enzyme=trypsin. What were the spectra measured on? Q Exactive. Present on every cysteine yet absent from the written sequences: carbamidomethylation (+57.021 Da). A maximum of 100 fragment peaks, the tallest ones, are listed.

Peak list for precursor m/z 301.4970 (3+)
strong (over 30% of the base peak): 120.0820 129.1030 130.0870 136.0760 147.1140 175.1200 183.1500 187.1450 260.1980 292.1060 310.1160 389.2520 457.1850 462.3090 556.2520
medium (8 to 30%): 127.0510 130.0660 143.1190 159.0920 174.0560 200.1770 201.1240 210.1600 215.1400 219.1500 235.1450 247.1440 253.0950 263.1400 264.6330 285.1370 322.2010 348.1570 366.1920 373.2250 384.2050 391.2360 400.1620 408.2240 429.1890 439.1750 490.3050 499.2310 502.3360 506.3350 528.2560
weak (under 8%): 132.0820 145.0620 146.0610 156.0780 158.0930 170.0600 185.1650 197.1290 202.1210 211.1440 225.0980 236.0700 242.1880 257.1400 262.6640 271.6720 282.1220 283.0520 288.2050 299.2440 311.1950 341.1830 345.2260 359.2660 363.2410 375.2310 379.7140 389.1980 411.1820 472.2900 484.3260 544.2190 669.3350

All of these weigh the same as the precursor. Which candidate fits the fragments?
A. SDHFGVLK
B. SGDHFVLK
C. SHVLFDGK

Option B. Matched b and y fragment ions: 5 for A, 9 for B and 3 for C.

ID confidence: 99%
Fragment ions:
y1-H2O+: 129.1030
y1+: 147.1140
y1-NH3+: 130.0870
int(GDHF): 457.1850
int(GDH): 310.1160
imm. F: 120.0820
y2+: 260.1980
int(DHF): 400.1620
y5++: 322.2010
b2-H2O+: 127.0510
y4+: 506.3350
int(HFV): 384.2050
int(DHFV): 499.2310
y7++: 408.2240
y3+: 359.2660
b2+: 145.0620
y2-H2O+: 242.1880
y6++: 379.7140
b5+: 544.2190